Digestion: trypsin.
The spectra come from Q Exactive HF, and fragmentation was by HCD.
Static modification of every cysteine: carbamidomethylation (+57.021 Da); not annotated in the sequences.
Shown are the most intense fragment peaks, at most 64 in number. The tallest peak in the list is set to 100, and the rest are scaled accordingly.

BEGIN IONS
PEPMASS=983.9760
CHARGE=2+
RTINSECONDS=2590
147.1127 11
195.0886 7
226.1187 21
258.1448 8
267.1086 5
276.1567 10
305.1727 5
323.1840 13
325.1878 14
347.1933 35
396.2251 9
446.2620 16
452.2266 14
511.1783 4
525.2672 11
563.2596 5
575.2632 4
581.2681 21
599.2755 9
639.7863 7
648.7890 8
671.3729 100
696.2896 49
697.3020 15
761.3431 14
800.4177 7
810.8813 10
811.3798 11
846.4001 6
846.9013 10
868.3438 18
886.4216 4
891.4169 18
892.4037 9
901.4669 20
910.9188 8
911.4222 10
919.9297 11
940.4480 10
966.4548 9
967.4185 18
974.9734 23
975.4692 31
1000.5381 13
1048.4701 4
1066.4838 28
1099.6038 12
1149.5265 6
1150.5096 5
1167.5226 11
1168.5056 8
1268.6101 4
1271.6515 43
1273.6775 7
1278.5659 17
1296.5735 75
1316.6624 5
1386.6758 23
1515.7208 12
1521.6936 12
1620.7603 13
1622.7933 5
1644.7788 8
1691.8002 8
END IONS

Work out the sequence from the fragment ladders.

A neutral mass of 1965.937 Da follows from the precursor at m/z 983.9760 with charge 2+.

y ladder, starting at 19.018 for water plus a proton, read from the C-terminus:
y1 147.1127: +128.0949 = K
y2 276.1567: +129.0440 = E
y3 347.1933: +71.0366 = A
y4 446.2620: +99.0687 = V
y6 671.3729: +225.1109 = a gap, perhaps P + Q
y7 800.4177: +129.0448 = E
y8 901.4669: +101.0492 = T
y9 1000.5381: +99.0712 = V
y10 1099.6038: +99.0657 = V
y12 1271.6515: +172.0477 = a gap, perhaps D + G
y13 1386.6758: +115.0243 = possibly D
y14 1515.7208: +129.0450 = E
y15 1644.7788: +129.0580 = E
From the last y ion to the intact peptide (MH+): 322.17 = an open gap

Starting from a proton (1.007), the b series reads from the N-terminus:
b? 323.1840: +322.1767 = an open gap
b? 452.2266: +129.0426 = E
b? 581.2681: +129.0415 = E
b? 696.2896: +115.0215 = possibly D
b? 868.3438: +172.0542 = a gap, perhaps D + G
b? 967.4185: +99.0747 = V
b? 1066.4838: +99.0653 = V
b? 1167.5226: +101.0388 = T
b? 1296.5735: +129.0509 = E
b? 1521.6936: +225.1201 = a gap, perhaps P + Q
b? 1620.7603: +99.0667 = V
b? 1691.8002: +71.0399 = A
Gap from the last b ion to MH+ - H2O: 257.13 = a gap, perhaps A + W, or E + K, or R + T

Together the steps give <gap 322.1767>EE<gap 115.0215><gap 172.0542>VVTE<gap 225.1201>VAEK, with each open stretch written as its mass.

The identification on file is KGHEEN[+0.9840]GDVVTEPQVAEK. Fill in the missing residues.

322.1767 = KGH (calculated 322.175)
115.0215 = N[+0.9840] (calculated 115.027)
172.0542 = GD (calculated 172.048)
225.1201 = PQ (calculated 225.111)
Calculated mass 1965.928 Da; observed 1965.937 Da.

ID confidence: 99%
Matched peaks:
y1: 147.1127
internal-GH: 195.0886
internal-PQ: 226.1187
y2-H2O: 258.1448
internal-HE: 267.1086
y2: 276.1567
b3-H2O: 305.1727
b3: 323.1840
internal-PQV: 325.1878
y3: 347.1933
internal-PQVA: 396.2251
y4: 446.2620
b4: 452.2266
internal-HEEN[+0.9840]: 511.1783
internal-PQVAE: 525.2672
b5-H2O: 563.2596
b11-H2O^2: 575.2632
b5: 581.2681
b12-H2O^2: 639.7863
b12^2: 648.7890
y6: 671.3729
b6: 696.2896
b14^2: 761.3431
y7: 800.4177
b15^2: 810.8813
b15^2 isotope: 811.3798
b16^2: 846.4001
b16^2 isotope: 846.9013
b8: 868.3438
y16^2: 891.4169
y8: 901.4669
b17^2: 910.9188
y17-NH3^2: 911.4222
y17^2: 919.9297
b9: 967.4185
prec-H2O^2: 974.9734
prec-NH3^2: 975.4692
y9: 1000.5381
b10-H2O: 1048.4701
b10: 1066.4838
y10: 1099.6038
b11-H2O: 1149.5265
b11-NH3: 1150.5096
b11: 1167.5226
y12: 1271.6515
b12-H2O: 1278.5659
b12: 1296.5735
y13: 1386.6758
y14: 1515.7208
b14: 1521.6936
b15: 1620.7603
y15: 1644.7788
b16: 1691.8002